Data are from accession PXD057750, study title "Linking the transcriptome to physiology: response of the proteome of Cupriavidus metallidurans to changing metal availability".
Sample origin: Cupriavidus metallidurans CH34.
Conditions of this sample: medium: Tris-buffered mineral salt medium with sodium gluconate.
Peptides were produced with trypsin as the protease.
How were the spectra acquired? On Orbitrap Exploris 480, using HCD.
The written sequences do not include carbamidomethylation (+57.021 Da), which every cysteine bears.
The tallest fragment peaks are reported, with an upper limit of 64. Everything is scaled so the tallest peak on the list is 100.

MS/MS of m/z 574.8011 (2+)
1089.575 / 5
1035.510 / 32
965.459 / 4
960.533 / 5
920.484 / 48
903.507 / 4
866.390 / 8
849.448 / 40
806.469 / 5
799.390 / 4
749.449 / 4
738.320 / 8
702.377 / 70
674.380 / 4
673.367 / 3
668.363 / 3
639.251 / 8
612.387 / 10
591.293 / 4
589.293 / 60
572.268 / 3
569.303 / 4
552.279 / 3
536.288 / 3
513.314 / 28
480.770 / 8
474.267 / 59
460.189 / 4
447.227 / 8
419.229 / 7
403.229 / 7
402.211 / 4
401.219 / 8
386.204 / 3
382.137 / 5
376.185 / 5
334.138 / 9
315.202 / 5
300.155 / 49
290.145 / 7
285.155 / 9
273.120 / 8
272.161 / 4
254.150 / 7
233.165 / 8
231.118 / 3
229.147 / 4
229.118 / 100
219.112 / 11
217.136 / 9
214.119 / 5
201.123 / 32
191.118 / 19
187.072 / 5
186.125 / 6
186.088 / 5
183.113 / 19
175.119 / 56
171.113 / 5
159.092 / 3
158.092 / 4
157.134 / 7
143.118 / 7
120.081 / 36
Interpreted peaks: b2 at 229.118; y6 at 702.377; y5 at 589.293; y4 at 474.267; y1 at 175.119; b3 at 300.155; y8 at 920.484; y7 at 849.448; imm(F) at 120.081; a2 at 201.123; y9 at 1035.510; int. AF-CO at 191.118; int. AF at 219.112; int. DAF at 334.138; y2-NH3 at 273.120; b4 at 447.227; y2 at 290.145; y3 at 403.229; a4 at 419.229; int. DA at 187.072; int. FLD at 376.185; y1-NH3 at 158.092; a3 at 272.161; y3-NH3 at 386.204; y5-NH3 at 572.268
Putative peptide: LDAFLDAIDR (prob. 0.99)
Mods: none | Calculated mass: 1147.5873 Da | Precursor mass error: +0.3 ppm | Share of listed intensity explained: 74% | Backbone bonds with an ion: 9 of 9 | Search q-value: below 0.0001 | Taxon: Cupriavidus metallidurans | Residues whose order the peaks leave open: none
Apparently also in the isolation window: AWEHDVQVMIEGPGHVPLQR [z=4] - y4 at 513.314; b5 at 639.251; b6 at 738.320; y9 at 960.533; y10 at 1089.575